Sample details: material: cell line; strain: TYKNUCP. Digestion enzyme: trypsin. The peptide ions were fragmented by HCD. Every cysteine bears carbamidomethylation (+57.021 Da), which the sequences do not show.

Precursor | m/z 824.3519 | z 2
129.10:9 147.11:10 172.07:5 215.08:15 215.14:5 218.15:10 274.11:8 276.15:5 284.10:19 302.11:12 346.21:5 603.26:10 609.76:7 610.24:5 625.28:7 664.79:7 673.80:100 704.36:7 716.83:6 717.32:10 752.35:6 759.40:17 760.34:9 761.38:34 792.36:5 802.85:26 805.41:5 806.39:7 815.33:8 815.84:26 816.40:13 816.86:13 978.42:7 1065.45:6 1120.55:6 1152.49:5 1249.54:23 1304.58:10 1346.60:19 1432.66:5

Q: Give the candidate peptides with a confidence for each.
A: [Carbamyl]-GNSPPSSGEACREEK, probability 0.99

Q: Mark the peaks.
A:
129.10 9 y1-H2O
147.11 10 y1
172.07 5 none
215.08 15 b2
215.14 5 none
218.15 10 none
274.11 8 a3
276.15 5 y2
284.10 19 b3-H2O
302.11 12 b3
346.21 5 none
603.26 10 none
609.76 7 none
610.24 5 none
625.28 7 y11 2+
664.79 7 y12-H2O 2+
673.80 100 y12 2+
704.36 7 none
716.83 6 none
717.32 10 y13 2+
752.35 6 none
759.40 17 none
760.34 9 none
761.38 34 none
792.36 5 y6
802.85 26 none
805.41 5 none
806.39 7 none
815.33 8 none
815.84 26 parent-NH3 2+
816.40 13 none
816.86 13 none
978.42 7 y8
1065.45 6 y9
1120.55 6 none
1152.49 5 y10
1249.54 23 y11
1304.58 10 none
1346.60 19 y12
1432.66 5 none

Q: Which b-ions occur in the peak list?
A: b2 and b3.

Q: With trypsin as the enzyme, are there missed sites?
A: Missed cleavage count: 1; located after R12.

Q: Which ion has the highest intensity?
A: mz=673.80; ion=y12 2+; description=the last 12 residues (PPSSGEACREEK), charge 2+

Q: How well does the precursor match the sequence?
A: A theoretical m/z of 824.3550 puts the error at -3.8 ppm.